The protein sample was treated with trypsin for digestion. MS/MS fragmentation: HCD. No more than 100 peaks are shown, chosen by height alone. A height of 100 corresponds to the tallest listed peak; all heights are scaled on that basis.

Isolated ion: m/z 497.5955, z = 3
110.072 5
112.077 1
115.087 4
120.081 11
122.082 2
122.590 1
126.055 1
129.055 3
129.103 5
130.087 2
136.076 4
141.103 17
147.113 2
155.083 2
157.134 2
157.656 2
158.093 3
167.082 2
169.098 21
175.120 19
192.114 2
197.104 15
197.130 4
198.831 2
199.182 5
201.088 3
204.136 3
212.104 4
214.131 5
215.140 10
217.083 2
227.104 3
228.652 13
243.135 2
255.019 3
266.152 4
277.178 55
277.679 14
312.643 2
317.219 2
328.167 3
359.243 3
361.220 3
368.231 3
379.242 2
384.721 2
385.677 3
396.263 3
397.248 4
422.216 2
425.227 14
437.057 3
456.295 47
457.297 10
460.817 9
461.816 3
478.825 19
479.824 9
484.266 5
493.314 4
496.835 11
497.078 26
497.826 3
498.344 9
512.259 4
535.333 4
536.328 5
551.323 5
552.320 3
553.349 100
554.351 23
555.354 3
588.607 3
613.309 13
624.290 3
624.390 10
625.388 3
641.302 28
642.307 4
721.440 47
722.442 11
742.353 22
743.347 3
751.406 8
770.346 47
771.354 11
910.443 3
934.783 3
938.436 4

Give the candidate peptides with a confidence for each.
GRPNSEEPAPPALR
Confidence in the match: 99%

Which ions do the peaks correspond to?
int. PA-CO 141.103, y1-NH3 158.093, int. PA 169.098, y1 175.120, b2-NH3 197.104, int. PN 212.104, b2 214.131, int. SE 217.083, int. EP 227.104, y4 2+ 228.652, int. PAP 266.152, y5 2+ 277.178, y5 2+ M+1 277.679, b6-NH3 2+ 312.643, y3 359.243, y7 2+ 361.220, b7 2+ 385.677, b4 425.227, y4 456.295, y4 M+1 457.297, a5 484.266, b5 512.259, y5 553.349, y5 M+1 554.351, y5 M+2 555.354, a6 613.309, y6 624.390, y6 M+1 625.388, b6 641.302, b6 M+1 642.307, y7 721.440, y7 M+1 722.442, a7 742.353, b7 770.346, b7 M+1 771.354, a9 910.443, b9 938.436

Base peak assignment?
The peak at m/z 553.349 is y5: the last 5 residues (PPALR), charge 1+.

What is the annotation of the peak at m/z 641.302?
It is b6 at m/z 641.302: the first 6 residues (GRPNSE), charge 1+.

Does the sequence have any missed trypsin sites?
Count: 0.

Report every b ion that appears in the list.
b2, b4, b5, b6, b7 and b9.